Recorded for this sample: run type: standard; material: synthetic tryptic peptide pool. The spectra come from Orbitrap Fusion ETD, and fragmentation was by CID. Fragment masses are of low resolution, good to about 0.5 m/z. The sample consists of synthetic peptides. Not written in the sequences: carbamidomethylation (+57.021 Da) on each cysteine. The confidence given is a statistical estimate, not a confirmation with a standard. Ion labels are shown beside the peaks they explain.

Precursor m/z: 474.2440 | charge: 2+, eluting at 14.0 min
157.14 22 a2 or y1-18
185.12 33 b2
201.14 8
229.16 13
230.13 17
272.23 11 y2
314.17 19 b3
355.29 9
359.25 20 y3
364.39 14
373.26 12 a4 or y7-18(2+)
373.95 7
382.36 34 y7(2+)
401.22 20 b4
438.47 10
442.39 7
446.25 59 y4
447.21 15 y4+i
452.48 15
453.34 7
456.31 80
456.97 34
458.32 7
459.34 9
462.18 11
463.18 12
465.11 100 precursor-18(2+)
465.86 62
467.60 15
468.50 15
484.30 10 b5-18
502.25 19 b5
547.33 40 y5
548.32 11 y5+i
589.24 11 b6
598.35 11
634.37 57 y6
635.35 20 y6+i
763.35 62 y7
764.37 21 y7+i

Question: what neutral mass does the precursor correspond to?
The calculation (m/z − 1.00728) × 2 returns 946.473 Da.

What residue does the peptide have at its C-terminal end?
Arginine (R)

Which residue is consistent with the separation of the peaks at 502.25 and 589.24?
Spacing 86.99 -> serine (S), residue mass 87.03.

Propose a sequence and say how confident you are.
ALESTSSPR
Certainty: 0.99
Runners-up: -